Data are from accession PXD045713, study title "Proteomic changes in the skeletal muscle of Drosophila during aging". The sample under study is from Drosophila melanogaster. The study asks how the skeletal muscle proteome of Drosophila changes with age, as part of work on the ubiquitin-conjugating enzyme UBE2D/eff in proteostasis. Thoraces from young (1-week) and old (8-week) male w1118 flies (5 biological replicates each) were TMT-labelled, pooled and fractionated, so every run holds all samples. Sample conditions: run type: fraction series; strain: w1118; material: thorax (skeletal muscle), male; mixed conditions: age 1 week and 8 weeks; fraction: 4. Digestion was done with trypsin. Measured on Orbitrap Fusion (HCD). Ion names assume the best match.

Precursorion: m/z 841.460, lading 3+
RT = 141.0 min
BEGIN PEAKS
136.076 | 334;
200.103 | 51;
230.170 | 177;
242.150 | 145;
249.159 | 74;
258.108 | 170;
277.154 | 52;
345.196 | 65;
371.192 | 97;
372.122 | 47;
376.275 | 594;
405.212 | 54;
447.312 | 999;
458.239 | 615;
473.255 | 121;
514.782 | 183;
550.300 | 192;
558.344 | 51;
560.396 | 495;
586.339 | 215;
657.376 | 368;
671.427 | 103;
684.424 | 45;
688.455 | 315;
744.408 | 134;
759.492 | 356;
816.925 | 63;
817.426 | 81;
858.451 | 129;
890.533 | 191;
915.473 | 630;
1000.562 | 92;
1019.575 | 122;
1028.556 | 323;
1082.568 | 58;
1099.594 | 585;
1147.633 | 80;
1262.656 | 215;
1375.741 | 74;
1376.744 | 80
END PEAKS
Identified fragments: 376.275 y_1 +K[+229.1629], 447.312 y_2 +A, 560.396 y_3 +L, 688.455 y_4 +Q, 759.492 y_5 +A, 890.533 y_6 +M, 1019.575 y_7 +E, 1147.633 y_8 +Q, 345.196 b_1 +[+229.1629]-D, 473.255 b_2 +Q, 586.339 b_3 +L, 657.376 b_4 +A, 744.408 b_5 +S, 858.451 b_6 +N, 915.473 b_7 +G, 1028.556 b_8 +L, 1099.594 b_9 +A, 1262.656 b_10 +Y, 1375.741 b_11 +L, 671.427 y_4-NH3, 1082.568 b_9-NH3, 558.344 a_3, 1000.562 a_8, 200.103 int. AQ, 242.150 int. QL, 249.159 int. YL-CO, 258.108 int. QE, 277.154 int. YL, 371.192 int. LQE, 405.212 int. YLQ, 136.076 imm Y, 230.170 cleaved tag, 1376.744 b_11 isotope
Top candidate: [+229.1629]-DQLASNGLAYLQEMAQLAK[+229.1629]
Chance of being right: 99%
Not ruled out: n/a
Modified residues: a TMT 6/10/11-plex tag on the N-terminus and a TMT 6/10/11-plex tag on K19; Formula: C105[13C]8H186N26[15N]2O34S; Calculated monoisotopic mass: 2521.3616 Da; Explained intensity: 86%